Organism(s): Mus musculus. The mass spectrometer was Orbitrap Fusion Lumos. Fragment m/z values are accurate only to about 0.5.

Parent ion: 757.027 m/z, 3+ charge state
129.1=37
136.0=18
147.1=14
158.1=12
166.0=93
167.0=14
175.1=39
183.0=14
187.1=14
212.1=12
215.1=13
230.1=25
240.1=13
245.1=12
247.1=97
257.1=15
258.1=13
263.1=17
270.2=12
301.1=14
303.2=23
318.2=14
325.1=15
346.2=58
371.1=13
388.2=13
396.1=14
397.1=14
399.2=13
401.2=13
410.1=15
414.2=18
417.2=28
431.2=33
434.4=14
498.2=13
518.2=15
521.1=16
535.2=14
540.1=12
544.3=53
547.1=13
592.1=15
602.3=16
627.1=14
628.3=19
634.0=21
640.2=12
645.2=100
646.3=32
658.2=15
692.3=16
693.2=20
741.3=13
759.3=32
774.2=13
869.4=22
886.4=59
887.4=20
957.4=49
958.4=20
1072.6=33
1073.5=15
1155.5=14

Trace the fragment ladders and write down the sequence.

Neutral mass 2268.059 Da (precursor m/z 757.027, 3+).

y series, C-terminal residue first, counted from water plus a proton (19.018):
y1 175.1: +156.1 = R
y2 303.2: +128.1 = K/Q
y3 431.2: +128.0 = K/Q
y4 544.3: +113.1 = L/I
y5 645.2: +100.9 = T
y7 886.4: +241.2 = a gap that fits K/Q + L/I (order open)
y8 957.4: +71.0 = A
y9 1072.6: +115.2 = D
From the final y ion to the whole peptide (MH+): 1196.5 = an unresolved gap

Take a proton (1.007) as the start and read the b series from the N-terminus:
b2 247.1: +246.1 = a gap that fits D + M, or F + V, or M(+15.99) + V (order open)
b3 346.2: +99.1 = V
b4 417.2: +71.0 = A
b5 518.2: +101.0 = T
b7 774.2: +256.0 = maybe K/Q + K/Q

b 774.2 plus y 1072.6 differs from the neutral mass plus two protons by 423.3 = an unresolved gap

Combined: [246.1]VAT[256.0][423.3]DA[241.2]TL(K/Q)(K/Q)R. These steps give only the mass of each gap. Each L may be isoleucine.

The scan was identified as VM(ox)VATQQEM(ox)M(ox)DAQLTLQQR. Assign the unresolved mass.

- VM(ox): calculated 246.104, observed 246.1
- QQ: calculated 256.117, observed 256.0
- EM(ox)M(ox): calculated 423.113, observed 423.3
- QL: calculated 241.143, observed 241.2
Peptide mass: 2268.055 Da (calculated).

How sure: 0.99
Assigned peaks:
m/z 645.2: y5
m/z 247.1: b2
m/z 886.4: y7
m/z 346.2: b3
m/z 544.3: y4
m/z 957.4: y8
m/z 175.1: y1
m/z 431.2: y3
m/z 1072.6: y9
m/z 417.2: b4
m/z 303.2: y2
m/z 869.4: y7-NH3
m/z 958.4: y8 isotope
m/z 887.4: y7 isotope
m/z 628.3: b6-H2O or y5-NH3
m/z 414.2: y3-NH3
m/z 692.3: b12++
m/z 1073.5: y9 isotope
m/z 518.2: b5
m/z 318.2: a3
m/z 399.2: b4-H2O
m/z 774.2: b7
m/z 158.1: y1-NH3